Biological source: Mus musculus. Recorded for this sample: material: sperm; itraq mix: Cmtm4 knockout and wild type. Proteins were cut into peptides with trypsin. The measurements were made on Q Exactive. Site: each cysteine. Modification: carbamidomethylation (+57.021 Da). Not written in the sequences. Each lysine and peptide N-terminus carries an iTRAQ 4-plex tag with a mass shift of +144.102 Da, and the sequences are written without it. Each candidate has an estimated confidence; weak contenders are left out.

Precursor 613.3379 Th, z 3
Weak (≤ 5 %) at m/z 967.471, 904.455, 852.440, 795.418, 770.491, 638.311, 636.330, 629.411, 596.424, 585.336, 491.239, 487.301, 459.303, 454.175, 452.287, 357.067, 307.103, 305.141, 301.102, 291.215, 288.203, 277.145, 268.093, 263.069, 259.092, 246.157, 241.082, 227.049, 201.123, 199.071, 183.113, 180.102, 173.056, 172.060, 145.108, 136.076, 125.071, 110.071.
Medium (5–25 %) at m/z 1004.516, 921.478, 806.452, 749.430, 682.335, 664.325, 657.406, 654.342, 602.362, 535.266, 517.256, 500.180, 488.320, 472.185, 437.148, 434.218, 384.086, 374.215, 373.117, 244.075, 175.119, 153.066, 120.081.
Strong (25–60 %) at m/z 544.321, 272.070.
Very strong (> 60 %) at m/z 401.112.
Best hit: TQLGLLM[+15.9949]DGFNSLLR
Certainty: secure, 99%
PTMs: oxidation on M7
Elemental formula: C78[13C]3H136N21[15N]O24S
Calculated monoisotopic mass: 1836.9890 Da
Error: +1.6 ppm
Share of listed intensity explained: 29%
Protein: Phosphatidylinositol-3-phosphatase SAC1 (Sacm1l, Q9EP69)
Location: 466-480
Taxon: Mus musculus
Stretches of unproven order: S12-L13
Assignments:
120.08: immonium F
145.11: tag ion
175.12: y1
246.16: b1
288.20: y2
374.22: b2
459.30: a3
487.30: b3
488.32: y4
544.32: b4
585.34: y5-NH3
602.36: y5
629.41: a5
657.41: b5
749.43: y6
770.49: b6
806.45: y7
904.46: y8-NH3
921.48: y8
1004.52: y9-CH4SO